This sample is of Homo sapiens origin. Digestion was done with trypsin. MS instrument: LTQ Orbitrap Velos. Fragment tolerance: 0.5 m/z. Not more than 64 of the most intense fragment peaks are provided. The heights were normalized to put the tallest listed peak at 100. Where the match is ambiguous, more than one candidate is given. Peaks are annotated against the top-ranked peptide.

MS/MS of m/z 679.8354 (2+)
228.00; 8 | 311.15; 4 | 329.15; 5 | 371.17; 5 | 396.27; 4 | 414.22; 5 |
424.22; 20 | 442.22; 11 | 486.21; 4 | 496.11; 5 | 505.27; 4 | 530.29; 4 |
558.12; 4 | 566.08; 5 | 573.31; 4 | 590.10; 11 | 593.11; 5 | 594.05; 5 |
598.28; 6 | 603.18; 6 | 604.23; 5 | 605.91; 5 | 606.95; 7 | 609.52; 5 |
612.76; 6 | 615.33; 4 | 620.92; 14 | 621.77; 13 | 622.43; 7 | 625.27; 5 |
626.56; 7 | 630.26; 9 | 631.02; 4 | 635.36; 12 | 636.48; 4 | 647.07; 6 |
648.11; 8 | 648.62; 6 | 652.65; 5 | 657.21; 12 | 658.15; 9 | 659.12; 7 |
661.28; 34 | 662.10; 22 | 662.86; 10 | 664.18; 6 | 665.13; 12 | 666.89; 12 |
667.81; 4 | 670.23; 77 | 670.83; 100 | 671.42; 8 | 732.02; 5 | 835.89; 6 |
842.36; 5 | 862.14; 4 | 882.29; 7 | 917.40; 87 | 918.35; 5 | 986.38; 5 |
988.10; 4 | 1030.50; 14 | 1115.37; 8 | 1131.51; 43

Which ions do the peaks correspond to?
917.40 is y8; 1030.50 is y9; 1131.51 is y10; 630.26 is y11++; 228.00 is b2; 329.15 is b3; 442.22 is b4; 986.38 is b9; 1115.37 is b10; 311.15 is b3-H2O; 424.22 is b4-H2O; 414.22 is a4; 670.83 is precursor-H2O++; 918.35 is y8 isotope

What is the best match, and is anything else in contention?
VQTLPQTCDEPK
Estimated confidence: 99%

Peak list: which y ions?
y8, y9, y10 and y11.